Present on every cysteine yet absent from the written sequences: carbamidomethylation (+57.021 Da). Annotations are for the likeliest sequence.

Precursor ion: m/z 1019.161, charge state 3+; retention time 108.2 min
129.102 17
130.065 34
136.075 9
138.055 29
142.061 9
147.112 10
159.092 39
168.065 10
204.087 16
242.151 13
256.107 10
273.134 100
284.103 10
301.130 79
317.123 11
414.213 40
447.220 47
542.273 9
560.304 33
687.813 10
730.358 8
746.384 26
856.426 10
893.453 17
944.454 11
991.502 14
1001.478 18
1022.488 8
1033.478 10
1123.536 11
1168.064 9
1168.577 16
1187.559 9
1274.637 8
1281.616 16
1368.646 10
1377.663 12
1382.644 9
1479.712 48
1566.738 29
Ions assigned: none made
Ranked matches: unidentified
Precursor neutral mass: 3054.461 Da

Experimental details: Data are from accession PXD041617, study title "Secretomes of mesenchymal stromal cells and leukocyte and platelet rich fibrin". The biological material was derived from Homo sapiens. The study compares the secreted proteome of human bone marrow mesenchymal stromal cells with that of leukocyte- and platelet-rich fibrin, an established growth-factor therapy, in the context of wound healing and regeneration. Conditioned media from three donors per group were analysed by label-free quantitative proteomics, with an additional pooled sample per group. Peptides were produced with trypsin as the protease. The measurements used LTQ Orbitrap Elite as the mass spectrometer and HCD for fragmentation.